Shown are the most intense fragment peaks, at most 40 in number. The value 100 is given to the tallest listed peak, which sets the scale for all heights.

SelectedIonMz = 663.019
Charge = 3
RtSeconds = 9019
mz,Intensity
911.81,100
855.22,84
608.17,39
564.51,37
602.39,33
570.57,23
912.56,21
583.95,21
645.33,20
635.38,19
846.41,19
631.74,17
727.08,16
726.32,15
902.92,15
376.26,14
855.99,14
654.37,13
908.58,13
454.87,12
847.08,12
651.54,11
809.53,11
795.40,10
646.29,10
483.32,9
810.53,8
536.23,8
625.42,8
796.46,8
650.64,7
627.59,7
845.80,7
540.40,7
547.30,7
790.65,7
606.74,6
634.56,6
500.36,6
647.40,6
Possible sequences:
- (+229.16)-M(+15.99)AVTFIGNSTAIQELF	0.90
Molecular formula: C87[13C]4H144N19[15N]O27S
Theoretical neutral mass: 1986.0335 Da
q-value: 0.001
Protein: Tubulin beta chain (TUBB, P07437)
Protein positions: 363-378
Termini: one end was not made by the enzyme
Stretches of unproven order: M1-V3, T4-F5, I6-N8, A11-I12
Matched peaks:
  536.23 y4
  547.30 b3
  795.40 b5
  540.40 b8 2+
  583.95 b9 2+
  634.56 b10 2+
  726.32 b12 2+
  790.65 b13 2+
  855.22 b14 2+
  911.81 b15 2+
  625.42 b10-H2O 2+
  908.58 b6 or y8

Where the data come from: In terms of species, the sample is from Homo sapiens. Conditions of this sample: fraction: 2. Protein digestion was performed with trypsin. Data were collected with CID fragmentation on Orbitrap Fusion Lumos. Low-resolution MS/MS; allow 0.5 m/z on fragment masses.